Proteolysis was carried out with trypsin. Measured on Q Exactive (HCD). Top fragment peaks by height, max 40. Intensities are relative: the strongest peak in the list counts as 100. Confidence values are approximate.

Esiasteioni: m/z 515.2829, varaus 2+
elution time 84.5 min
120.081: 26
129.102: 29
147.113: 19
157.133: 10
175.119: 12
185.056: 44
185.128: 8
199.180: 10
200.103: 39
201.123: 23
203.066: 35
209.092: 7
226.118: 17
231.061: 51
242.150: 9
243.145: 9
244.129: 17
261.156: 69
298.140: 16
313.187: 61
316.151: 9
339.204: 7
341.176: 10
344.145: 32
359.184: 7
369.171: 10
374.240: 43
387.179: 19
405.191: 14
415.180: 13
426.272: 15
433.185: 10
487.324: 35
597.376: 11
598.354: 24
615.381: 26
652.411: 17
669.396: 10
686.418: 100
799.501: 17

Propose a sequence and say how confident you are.
DDIAQLLNK (99%)

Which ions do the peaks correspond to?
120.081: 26 [none]
129.102: 29 [y1-H2O]
147.113: 19 [y1]
157.133: 10 [internal-IA-CO]
175.119: 12 [none]
185.056: 44 [none]
185.128: 8 [internal-IA]
199.180: 10 [none]
200.103: 39 [internal-AQ]
201.123: 23 [none]
203.066: 35 [a2]
209.092: 7 [none]
226.118: 17 [none]
231.061: 51 [b2]
242.150: 9 [internal-QL]
243.145: 9 [y2-H2O]
244.129: 17 [y2-NH3]
261.156: 69 [y2]
298.140: 16 [none]
313.187: 61 [internal-IAQ]
316.151: 9 [a3]
339.204: 7 [none]
341.176: 10 [none]
344.145: 32 [b3]
359.184: 7 [none]
369.171: 10 [none]
374.240: 43 [y3]
387.179: 19 [none]
405.191: 14 [none]
415.180: 13 [b4]
426.272: 15 [internal-IAQL]
433.185: 10 [none]
487.324: 35 [y4]
597.376: 11 [none]
598.354: 24 [y5-NH3]
615.381: 26 [y5]
652.411: 17 [none]
669.396: 10 [y6-NH3]
686.418: 100 [y6]
799.501: 17 [y7]